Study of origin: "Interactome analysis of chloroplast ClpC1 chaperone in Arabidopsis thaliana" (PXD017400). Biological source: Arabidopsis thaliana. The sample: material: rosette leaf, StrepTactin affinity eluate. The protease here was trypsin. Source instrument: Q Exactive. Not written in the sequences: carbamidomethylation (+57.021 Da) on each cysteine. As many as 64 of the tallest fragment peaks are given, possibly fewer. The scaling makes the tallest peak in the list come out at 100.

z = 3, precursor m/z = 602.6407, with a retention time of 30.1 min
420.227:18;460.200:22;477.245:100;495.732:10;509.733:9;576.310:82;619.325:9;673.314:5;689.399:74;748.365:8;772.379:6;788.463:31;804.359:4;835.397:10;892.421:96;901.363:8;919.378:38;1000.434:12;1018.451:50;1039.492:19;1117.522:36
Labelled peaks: y5 (477.245), y6 (576.310), y7 (689.399), b9 (1018.451), b8 (919.378), b10 (1117.522), y8 (788.463), b8²⁺ (460.200), y4 (420.227), b9-H2O (1000.434), b9²⁺ (509.733), b8-H2O (901.363), b7 (804.359)
Leading candidate: MDKNSIDDVVLVGGSTR
Certainty: probable
Modifications: none
Calculated monoisotopic mass: 1804.8989 Da
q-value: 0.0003
Organism: Arabidopsis thaliana